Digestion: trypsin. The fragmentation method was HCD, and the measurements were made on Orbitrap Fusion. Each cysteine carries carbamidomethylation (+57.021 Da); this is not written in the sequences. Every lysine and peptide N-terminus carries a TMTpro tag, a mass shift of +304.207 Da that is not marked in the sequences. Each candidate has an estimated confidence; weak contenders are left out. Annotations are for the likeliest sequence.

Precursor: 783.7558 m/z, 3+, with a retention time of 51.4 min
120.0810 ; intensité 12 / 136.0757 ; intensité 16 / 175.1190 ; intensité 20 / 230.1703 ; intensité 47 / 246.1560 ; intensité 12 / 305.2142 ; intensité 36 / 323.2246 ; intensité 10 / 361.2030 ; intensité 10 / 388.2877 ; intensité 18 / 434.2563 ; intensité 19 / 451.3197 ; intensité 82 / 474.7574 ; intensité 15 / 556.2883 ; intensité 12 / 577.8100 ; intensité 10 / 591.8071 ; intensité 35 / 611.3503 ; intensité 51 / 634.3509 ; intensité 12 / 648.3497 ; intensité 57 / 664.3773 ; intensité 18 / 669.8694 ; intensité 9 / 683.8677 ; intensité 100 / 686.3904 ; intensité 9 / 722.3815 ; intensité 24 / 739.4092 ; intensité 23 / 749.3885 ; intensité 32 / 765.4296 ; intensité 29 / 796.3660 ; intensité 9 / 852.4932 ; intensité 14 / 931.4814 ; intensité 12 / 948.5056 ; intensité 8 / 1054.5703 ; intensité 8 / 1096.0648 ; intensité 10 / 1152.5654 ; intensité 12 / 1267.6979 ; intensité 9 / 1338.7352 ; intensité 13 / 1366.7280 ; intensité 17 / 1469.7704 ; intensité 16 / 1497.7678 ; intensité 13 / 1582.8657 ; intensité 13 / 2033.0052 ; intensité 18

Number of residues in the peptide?
Its length is 14 residues.

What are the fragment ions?
451.3197 (y_1), 611.3503 (y_2), 739.4092 (y_3), 852.4932 (y_4), 1054.5703 (y_6), 434.2563 (b_1), 948.5056 (b_5), 474.7574 (b_5++), 556.2883 (b_6++), 591.8071 (b_7++), 648.3497 (b_8++), 1366.7280 (b_9), 683.8677 (b_9++), 1497.7678 (b_10), 749.3885 (b_10++), 722.3815 (y_3-NH3), 931.4814 (b_5-NH3), 1338.7352 (a_9), 1469.7704 (a_10), 136.0757 (imm Y), 305.2142 (whole tag)

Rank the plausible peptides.
ETRQEYALAMIQCK
Probability correct: 99%

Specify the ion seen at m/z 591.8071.
The signal at m/z 591.8071 corresponds to b_7++, namely the first 7 residues (ETRQEYA), charge 2+.

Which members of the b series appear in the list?
b1, b5, b6, b7, b8, b9 and b10.

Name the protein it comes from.
V-type proton ATPase subunit H (Atp6v1h, A0A8I5ZWI2), residues 300 to 313.